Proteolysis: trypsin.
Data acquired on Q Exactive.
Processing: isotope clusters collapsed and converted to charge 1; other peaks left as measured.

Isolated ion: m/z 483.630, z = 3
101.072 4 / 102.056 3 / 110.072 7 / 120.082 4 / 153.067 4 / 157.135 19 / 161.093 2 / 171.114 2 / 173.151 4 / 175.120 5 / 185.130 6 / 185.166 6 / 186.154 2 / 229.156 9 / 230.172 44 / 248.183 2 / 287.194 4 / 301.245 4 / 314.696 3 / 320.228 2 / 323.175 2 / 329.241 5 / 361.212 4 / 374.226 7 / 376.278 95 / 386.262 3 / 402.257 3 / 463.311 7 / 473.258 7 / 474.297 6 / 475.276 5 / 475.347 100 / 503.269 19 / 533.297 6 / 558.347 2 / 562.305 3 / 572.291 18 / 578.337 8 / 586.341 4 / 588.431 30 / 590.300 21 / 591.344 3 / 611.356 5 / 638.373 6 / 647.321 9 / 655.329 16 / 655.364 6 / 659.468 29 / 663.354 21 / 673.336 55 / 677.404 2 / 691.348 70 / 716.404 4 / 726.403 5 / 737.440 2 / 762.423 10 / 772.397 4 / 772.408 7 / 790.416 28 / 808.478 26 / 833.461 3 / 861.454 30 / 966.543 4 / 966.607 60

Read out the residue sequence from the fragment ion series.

Precursor m/z 483.630 at 3+ works out to 1447.868 Da neutral mass.

The y-ion series, read from the C-terminus, with a start of 19.018 (water plus a proton):
y1 376.278: +357.260 = K(+229.16)
y2 475.347: +99.069 = V
y3 588.431: +113.084 = L/I
y4 659.468: +71.037 = A
From the end of the y ladder to the whole peptide (MH+): 789.41 = residues left unassigned

We read the b series from the N-terminus, starting from a proton (1.007):
b1 287.194: +286.187 = G with the terminal +229.16
b2 374.226: +87.032 = S
b3 503.269: +129.043 = E
b4 590.300: +87.031 = S
b5 691.348: +101.048 = T
b6 790.416: +99.068 = V
b7 861.454: +71.038 = A
The last b ion falls 569.41 short of MH+ minus water, which corresponds to residues left unassigned

The peptide in the match is (+229.16)-GSESTVAIVK(+229.16), at 1447.865 Da by calculation. Telling L from I takes more than these masses.

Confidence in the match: near certain, 99%
Assigned peaks: 376.28: y1; 475.35: y2; 588.43: y3; 659.47: y4; 287.19: b1; 374.23: b2; 503.27: b3; 590.30: b4; 691.35: b5; 790.42: b6; 861.45: b7; 572.29: b4-H2O; 673.34: b5-H2O; 772.41: b6-H2O; 475.28: a3; 562.31: a4; 663.35: a5; 762.42: a6; 833.46: a7; 157.14: int. AI-CO; 171.11: int. VA; 185.13: int. AI; 102.06: E immonium; 230.17: intact tag